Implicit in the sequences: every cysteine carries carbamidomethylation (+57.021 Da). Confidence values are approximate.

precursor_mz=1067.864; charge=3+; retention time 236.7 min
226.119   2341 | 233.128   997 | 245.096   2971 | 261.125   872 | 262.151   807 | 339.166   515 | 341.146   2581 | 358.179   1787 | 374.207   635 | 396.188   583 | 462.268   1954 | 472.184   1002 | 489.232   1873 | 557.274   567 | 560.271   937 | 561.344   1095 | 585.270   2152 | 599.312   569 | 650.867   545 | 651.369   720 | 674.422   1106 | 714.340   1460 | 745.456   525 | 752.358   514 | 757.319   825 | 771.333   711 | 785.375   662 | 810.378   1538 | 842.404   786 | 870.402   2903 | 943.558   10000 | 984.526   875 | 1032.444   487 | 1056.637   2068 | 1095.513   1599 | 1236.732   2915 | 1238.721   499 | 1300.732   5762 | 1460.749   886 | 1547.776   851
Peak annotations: y9+ 943.558, y12+ 1300.732, internal PM[Oxidation] 245.096, y12-CH4SO+ 1236.732, b9+ 870.402, internal PGAD 341.146, internal PQ 226.119, internal PGADML 585.270, y10+ 1056.637, y4+ 462.268, internal PYLD 489.232, internal PM[Oxidation]L 358.179, b11+ 1095.513, internal PQPYLD 714.340, y6+ 674.422, internal PGADM 472.184, internal PY-CO 233.128, internal PYLDA 560.271, y13+ 1460.749, internal PY 261.125, y14+ 1547.776, b8+ 757.319, y2+ 262.151, a9+ 842.404, y12++ isotope 651.369, internal PYL 374.207, y12++ 650.867, y7+ 745.456
Likeliest peptide: EGVPGADMLPQPYLDASCPM[Oxidation]LPTALVSLSR (good)
Mods: oxidation on M20
Molecular formula: C139H225N35O45S3
Theoretical neutral mass: 3200.5556 Da
Backbone bonds with an ion: 12 of 29
Protein match: Probable E3 ubiquitin-protein ligase IRF2BPL (IRF2BPL, Q9H1B7)
Location: 487-516
Taxon: Homo sapiens
Observed mass: 3200.570 Da

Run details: The biological material was derived from Homo sapiens. Conditions of this sample: material: cell line; strain: JHOS2. Proteolysis was carried out with trypsin. The fragments were produced by HCD.